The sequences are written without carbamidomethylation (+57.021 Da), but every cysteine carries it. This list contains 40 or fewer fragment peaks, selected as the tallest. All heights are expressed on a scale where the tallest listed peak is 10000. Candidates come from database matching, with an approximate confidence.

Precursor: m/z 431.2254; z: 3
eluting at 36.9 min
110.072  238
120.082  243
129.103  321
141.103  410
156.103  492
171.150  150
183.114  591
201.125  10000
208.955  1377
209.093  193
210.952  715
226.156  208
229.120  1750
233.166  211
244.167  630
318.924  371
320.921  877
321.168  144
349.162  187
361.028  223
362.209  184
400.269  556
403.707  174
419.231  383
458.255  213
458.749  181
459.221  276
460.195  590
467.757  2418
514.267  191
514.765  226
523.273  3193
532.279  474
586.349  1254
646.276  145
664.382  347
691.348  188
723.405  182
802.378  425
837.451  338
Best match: DIEPGGHWRPK [99%]
Mods: none
Elemental formula: C58H86N18O16
Error: +5.8 ppm
Matched intensity: 72%
Backbone bonds with an ion: 7 of 10
Measured neutral mass: 1290.654 Da
Matched peaks:
110.072  imm H
129.103  y(1)-H2O
201.125  a(2)
226.156  y(2)-H2O
229.120  b(2)
244.167  y(2)
349.162  PGGH internal
362.209  y(5) 2+
400.269  y(3)
419.231  y(7) 2+
467.757  y(8) 2+
523.273  y(9)-H2O 2+
532.279  y(9) 2+
586.349  y(4)
691.348  PGGHWR internal
723.405  y(5)
837.451  y(7)

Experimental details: The analysed material came from Homo sapiens. The fragments were produced by HCD.